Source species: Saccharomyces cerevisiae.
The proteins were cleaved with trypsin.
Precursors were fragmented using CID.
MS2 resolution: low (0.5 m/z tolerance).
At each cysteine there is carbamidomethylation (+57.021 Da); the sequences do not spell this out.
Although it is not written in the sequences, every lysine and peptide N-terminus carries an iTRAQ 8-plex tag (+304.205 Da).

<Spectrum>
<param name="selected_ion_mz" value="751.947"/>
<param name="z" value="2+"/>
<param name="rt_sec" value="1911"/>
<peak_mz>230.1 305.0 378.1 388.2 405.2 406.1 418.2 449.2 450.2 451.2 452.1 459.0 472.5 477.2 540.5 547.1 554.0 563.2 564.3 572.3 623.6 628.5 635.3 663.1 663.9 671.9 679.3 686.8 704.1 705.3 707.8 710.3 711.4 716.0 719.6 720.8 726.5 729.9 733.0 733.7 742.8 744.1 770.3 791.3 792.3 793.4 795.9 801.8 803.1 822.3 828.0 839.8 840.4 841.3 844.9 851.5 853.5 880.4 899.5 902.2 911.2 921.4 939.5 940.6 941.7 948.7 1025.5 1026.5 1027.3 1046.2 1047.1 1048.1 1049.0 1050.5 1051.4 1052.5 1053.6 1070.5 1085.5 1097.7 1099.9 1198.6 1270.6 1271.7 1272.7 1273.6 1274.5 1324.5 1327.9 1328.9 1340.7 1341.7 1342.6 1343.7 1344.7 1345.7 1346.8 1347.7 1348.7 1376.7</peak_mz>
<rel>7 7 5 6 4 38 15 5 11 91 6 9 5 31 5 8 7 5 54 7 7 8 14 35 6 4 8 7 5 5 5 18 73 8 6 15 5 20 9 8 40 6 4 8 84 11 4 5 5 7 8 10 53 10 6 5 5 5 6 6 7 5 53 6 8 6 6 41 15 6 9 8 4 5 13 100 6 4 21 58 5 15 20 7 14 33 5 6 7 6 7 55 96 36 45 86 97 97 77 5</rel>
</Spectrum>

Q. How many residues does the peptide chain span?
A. Peptide length = 7 residues.

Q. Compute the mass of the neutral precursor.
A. 1501.879 Da, obtained as 2 × (m/z − 1.00728).

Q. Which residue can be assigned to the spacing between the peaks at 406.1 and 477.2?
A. They sit 71.1 apart, and that matches alanine (A) (residue mass 71.0).

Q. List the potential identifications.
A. TAWEFLK [0.99]

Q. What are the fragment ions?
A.
406.1: b1
449.2: a2
451.2: y1
452.1: y1 isotope
477.2: b2
564.3: y2
635.3: a3
711.4: y3
742.8: precursor-H2O^2+
792.3: b4
793.4: b4 isotope
822.3: y4-H2O
840.4: y4
841.3: y4 isotope
921.4: b5-H2O
939.5: b5
940.6: b5 isotope
1026.5: y5
1052.5: b6
1053.6: b6 isotope
1097.7: y6

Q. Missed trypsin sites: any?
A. Missed cleavages: none.

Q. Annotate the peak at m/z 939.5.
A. That peak, m/z 939.5, is b5: the first 5 residues (TAWEF), charge 1+.

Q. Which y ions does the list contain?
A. y1, y2, y3, y4, y5 and y6.

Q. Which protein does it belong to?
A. NADPH-dependent aldehyde reductase ARI1 (ARI1, P53111), residues 179 to 185.